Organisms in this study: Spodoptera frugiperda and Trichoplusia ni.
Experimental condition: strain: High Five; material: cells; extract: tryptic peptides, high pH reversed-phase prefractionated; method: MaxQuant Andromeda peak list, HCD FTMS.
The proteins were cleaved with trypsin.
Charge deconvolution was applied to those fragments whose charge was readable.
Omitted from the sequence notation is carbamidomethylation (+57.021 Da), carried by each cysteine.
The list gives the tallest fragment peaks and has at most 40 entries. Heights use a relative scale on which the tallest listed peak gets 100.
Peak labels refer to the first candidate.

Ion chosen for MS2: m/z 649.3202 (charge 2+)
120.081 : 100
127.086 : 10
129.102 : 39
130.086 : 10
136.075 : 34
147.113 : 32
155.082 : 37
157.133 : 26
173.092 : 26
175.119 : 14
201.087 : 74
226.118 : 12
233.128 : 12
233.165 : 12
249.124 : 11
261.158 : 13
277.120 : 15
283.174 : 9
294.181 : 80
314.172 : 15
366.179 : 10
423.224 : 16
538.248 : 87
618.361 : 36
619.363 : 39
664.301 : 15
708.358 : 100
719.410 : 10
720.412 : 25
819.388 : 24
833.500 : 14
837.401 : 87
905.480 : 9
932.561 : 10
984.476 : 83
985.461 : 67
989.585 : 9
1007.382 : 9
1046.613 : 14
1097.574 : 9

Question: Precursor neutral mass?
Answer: Mass (neutral) 1296.626 Da, computed as (m/z − 1.00728) × 2.

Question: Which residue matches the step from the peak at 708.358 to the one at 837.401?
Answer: The residue mass of glutamate (E) is 129.043, which matches the gap of 129.043.

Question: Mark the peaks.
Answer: 147.113: y1 +K, 294.181: y2 +F, 423.224: y3 +E, 538.248: y4 +N(deam), 708.358: y6 +GI, 837.401: y7 +E, 984.476: y8 +F, 201.087: b2 +EA, 314.172: b3 +I, 129.102: y1-H2O, 130.086: y1-NH3, 819.388: y7-H2O, 173.092: a2, 233.165: internal-IF-CO, 249.124: internal-FE-CO, 261.158: internal-IF, 277.120: internal-FE, 120.081: Imm-F

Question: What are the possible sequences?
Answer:
1. EAIFEGIN(deam)EFK 0.99

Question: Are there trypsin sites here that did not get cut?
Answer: It has none.

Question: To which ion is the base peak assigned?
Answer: The ion at m/z 120.081 is Imm-F, corresponding to the immonium ion of phenylalanine.

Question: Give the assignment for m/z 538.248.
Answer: That peak, m/z 538.248, is y4: the last 4 residues (NEFK), charge 1+.

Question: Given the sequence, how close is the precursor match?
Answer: That is an error of +1.6 ppm, since the calculated m/z is 649.3192.